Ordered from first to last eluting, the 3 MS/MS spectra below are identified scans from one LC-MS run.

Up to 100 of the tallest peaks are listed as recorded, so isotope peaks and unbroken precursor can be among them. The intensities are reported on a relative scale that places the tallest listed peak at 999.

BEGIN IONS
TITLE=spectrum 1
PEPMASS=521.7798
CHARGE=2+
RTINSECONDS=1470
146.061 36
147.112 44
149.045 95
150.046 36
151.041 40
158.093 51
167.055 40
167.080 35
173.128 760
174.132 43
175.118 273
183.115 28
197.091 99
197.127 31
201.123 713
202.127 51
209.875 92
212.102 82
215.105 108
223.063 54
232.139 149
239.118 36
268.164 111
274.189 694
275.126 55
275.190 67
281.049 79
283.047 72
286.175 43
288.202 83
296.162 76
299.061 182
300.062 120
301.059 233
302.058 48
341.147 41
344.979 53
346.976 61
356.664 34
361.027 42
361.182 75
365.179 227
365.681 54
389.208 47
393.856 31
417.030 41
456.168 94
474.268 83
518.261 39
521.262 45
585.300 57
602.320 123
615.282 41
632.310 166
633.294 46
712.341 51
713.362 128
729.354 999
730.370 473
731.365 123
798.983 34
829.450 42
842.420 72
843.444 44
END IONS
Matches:
- SLIPNEDVR: 99%
Explained peaks: 729.354 y(6), 173.128 a(2), 201.123 b(2), 274.189 y(2), 175.118 y(1), 365.179 y(6)^2, 632.310 y(5), 215.105 internal-DV, 212.102 internal-PN, 275.190 y(2) iso1, 365.681 y(6)^2 iso1, 202.127 b(2) iso1, 158.093 y(1)-17, 389.208 y(3), 174.132 a(2) iso1, 341.147 internal-PNE, 615.282 y(5)-17, 518.261 y(4), 356.664 y(6)-17^2, 183.115 b(2)-18

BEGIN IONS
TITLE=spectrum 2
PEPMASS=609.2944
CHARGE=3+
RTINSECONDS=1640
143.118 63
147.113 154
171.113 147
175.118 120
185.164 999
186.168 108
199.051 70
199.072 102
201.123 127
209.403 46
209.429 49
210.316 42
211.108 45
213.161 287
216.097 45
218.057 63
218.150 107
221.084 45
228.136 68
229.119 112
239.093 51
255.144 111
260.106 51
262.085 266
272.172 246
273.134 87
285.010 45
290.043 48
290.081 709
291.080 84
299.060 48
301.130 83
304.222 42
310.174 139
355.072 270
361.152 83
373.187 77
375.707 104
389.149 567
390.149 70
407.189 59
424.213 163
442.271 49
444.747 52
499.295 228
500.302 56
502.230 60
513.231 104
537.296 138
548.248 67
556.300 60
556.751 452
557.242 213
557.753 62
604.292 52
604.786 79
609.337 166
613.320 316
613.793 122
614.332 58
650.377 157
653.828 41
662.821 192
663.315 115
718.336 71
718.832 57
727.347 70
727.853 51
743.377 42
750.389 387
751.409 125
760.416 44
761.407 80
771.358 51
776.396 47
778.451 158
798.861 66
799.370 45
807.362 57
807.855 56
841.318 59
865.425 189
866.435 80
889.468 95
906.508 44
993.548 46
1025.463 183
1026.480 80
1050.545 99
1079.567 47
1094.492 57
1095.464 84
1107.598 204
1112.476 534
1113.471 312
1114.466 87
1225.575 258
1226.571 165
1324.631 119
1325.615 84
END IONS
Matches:
- IVC[Carbamidomethyl]EVLSC[Carbamidomethyl]DHNGGLPR: 99%
Explained peaks: 185.164 a(2), 290.081 internal-C[Carbamidomethyl]E, 389.149 internal-VC[Carbamidomethyl]E, 1112.476 y(10), 556.751 y(10)^2, 750.389 y(7), 1113.471 y(10) iso1, 213.161 b(2), 262.085 internal-C[Carbamidomethyl]E-28, 1225.575 y(11), 272.172 y(2), 499.295 y(5), 662.821 y(12)^2, 865.425 y(8), 1025.463 y(9), 1226.571 y(11) iso1, 424.213 y(8)-18^2, 171.113 internal-GL, 201.123 internal-LS, 175.118 y(1), 1324.631 y(12), 229.119 internal-EV, 255.144 y(2)-17, 186.168 a(2) iso1, 375.707 y(7)^2, 513.231 y(9)^2, 1114.466 y(10) iso2, 1095.464 y(10)-17, 361.152 internal-LSC[Carbamidomethyl], 866.435 y(8) iso1, 604.786 y(11)-17^2, 373.187 b(3), 718.336 y(13)-18^2, 390.149 internal-VC[Carbamidomethyl]E iso1, 727.347 y(13)^2, 798.861 y(14)-17^2, 143.118 internal-GL-28, 502.230 b(4), 807.362 y(14)^2, 1094.492 y(10)-18, 718.832 y(13)-18^2 iso1, 500.302 y(5) iso1, 604.292 y(11)-18^2, 260.106 internal-VC[Carbamidomethyl], 727.853 y(13)^2 iso1, 442.271 y(4), 211.108 internal-EV-18, 653.828 y(12)-18^2

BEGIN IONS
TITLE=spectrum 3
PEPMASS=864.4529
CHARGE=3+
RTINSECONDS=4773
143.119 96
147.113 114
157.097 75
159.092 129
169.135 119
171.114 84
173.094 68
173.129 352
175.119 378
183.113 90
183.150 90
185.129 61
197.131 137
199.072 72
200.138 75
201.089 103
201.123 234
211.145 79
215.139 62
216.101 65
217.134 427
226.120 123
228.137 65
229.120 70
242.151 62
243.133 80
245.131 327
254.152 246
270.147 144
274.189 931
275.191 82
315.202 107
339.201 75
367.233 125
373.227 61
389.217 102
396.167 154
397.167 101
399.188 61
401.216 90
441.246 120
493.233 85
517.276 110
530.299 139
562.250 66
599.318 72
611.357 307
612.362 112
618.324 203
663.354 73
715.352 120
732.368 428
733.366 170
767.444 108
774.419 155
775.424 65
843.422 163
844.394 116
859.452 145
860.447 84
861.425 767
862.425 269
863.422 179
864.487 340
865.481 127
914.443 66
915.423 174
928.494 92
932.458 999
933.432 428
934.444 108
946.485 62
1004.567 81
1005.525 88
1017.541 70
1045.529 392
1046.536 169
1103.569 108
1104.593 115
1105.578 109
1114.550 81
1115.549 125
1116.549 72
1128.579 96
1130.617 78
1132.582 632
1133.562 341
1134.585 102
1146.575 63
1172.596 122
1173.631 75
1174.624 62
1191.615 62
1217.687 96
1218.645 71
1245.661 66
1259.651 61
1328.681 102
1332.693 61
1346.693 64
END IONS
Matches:
- GVPFPVGLYSLESISLAENTQDVR: 99%
Explained peaks: 932.458 y(8), 274.189 y(2), 861.425 y(7), 1132.582 y(10), 732.368 y(6), 1045.529 y(9), 175.119 y(1), 611.357 internal-PFPVGL, 862.425 y(7) iso1, 254.152 b(3), 618.324 y(5), 863.422 y(7) iso2, 915.423 y(8)-17, 733.366 y(6) iso1, 1046.536 y(9) iso1, 530.299 internal-PVGLY, 1115.549 y(10)-17, 715.352 y(6)-17, 844.394 y(7)-17, 612.362 internal-PFPVGL iso1, 517.276 y(4), 767.444 b(8), 1328.681 b(13)-18, 389.217 y(3), 401.216 b(4), 493.233 internal-YSLE, 275.191 y(2) iso1, 1114.550 y(10)-18, 1130.617 b(11), 157.097 b(2), 1116.549 y(10)-17 iso1, 1017.541 b(10), 914.443 y(8)-18, 1245.661 y(11), 1346.693 b(13), 1332.693 y(12), 1259.651 b(12), 373.227 a(4)

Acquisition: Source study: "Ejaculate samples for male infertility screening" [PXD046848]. Sample from Homo sapiens. Sample details: material: spermatozoa; clinical group: healthy normozoospermic fertile. Proteolysis was carried out with trypsin. Instrument for these spectra: Q Exactive HF.